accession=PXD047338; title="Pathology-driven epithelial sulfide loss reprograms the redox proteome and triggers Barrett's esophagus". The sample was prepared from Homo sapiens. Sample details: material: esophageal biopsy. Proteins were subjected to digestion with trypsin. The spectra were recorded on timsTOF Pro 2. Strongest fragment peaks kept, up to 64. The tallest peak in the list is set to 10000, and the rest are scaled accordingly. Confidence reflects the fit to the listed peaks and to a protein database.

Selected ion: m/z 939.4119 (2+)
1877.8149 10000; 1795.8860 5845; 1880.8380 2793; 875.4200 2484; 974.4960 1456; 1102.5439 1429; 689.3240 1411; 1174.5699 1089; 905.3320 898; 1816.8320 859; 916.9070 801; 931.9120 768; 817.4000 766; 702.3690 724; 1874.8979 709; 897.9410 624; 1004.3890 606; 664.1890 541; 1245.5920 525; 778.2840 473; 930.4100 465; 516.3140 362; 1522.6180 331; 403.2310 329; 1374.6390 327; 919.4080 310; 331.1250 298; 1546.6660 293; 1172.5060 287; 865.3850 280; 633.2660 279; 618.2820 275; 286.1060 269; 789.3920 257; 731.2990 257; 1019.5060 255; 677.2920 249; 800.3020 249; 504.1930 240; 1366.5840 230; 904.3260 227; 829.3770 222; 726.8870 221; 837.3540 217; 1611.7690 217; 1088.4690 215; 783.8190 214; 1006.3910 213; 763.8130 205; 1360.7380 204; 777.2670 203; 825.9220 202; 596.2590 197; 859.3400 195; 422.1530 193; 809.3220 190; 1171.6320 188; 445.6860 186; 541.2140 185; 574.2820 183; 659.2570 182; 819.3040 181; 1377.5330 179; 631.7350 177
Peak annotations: 286.11 b3-H2O | 403.23 y3 | 504.19 b5 | 516.31 y4 | 702.37 y6 | 817.40 y7 | 819.30 b8 | 829.38 y15-H2O 2+ | 930.41 precursor-H2O 2+ | 1174.57 y10 | 1245.59 y11 | 1374.64 y12 | 1877.81 precursor
Sequence: DSTAEEADELDGEIDLR, probability 0.90
Modifications: none
Precursor error: -4.3 ppm
Bonds covered: 8 of 16
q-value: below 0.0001
Taxon: Homo sapiens
Precursor neutral mass: 1876.809 Da
Residues whose order the peaks leave open: D1-E5, E9-L10, G12-E13, D15-R17